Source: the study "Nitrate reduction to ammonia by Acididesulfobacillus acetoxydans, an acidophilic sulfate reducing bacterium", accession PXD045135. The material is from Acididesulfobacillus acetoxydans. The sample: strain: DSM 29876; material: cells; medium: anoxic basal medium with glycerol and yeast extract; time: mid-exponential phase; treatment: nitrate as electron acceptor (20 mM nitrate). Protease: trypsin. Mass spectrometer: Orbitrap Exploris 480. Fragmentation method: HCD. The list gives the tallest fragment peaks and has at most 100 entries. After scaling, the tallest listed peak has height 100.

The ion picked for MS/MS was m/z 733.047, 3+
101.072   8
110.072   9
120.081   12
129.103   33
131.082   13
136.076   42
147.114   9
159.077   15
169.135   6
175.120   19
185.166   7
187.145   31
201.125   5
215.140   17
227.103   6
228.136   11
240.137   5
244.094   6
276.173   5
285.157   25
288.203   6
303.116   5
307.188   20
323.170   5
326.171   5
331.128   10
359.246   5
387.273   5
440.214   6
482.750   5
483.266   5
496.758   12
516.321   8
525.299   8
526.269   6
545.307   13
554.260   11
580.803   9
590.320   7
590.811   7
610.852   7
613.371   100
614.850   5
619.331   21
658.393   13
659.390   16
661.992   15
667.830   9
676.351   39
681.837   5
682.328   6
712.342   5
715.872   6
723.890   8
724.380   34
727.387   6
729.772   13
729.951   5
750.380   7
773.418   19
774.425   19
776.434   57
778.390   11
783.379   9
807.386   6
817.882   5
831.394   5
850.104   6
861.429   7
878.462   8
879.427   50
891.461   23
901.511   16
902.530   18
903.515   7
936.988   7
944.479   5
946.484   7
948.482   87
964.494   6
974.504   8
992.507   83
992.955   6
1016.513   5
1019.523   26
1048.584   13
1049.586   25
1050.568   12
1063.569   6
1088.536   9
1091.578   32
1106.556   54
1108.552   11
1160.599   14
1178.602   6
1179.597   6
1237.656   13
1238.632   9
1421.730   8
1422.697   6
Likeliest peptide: TLSDHPVELVSAGDYPEVLR, 99%
Chemical formula: C97H153N25O33 | Calculated mass: 2196.1063 Da | Intensity explained: 57% | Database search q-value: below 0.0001 | Source protein: Glycine--tRNA ligase beta subunit (glyS, A0A8S0VYY1) | Position in protein: 190-209 | Neutral mass: 2196.119 Da
Identified fragments: y1 = 175.120, y2 = 288.203, y3 = 387.273, y4 = 516.321, y5 = 613.371, y5^2 = 307.188, y6 = 776.434, y7 = 891.461, y8 = 948.482, y9 = 1019.523, y10 = 1106.556, y13^2 = 724.380, b2 = 215.140, b5 = 554.260, b7 = 750.380, b8 = 879.427, b8^2 = 440.214, b9 = 992.507, b9^2 = 496.758, b10 = 1091.578, b11 = 1178.602, y10-H2O = 1088.536, y13-NH3^2 = 715.872, b9-H2O = 974.504, b11-H2O = 1160.599, b11-H2O^2 = 580.803, a2 = 187.145, internal-SA-CO = 131.082, internal-SA = 159.077, internal-LS = 201.125, internal-PE = 227.103, internal-AGD = 244.094, internal-PVE = 326.171, internal-SAGD = 331.128, Imm-H = 110.072, Imm-Y = 136.076, b11 13C = 1179.597
Likely also present: INGMFKDIGEALR, 2+, precursor 732.39. Ions: b2 = 228.136, b3 = 285.157, y5 = 545.307, y6 = 658.393, y7 = 773.418, y8 = 901.511, y9 = 1048.584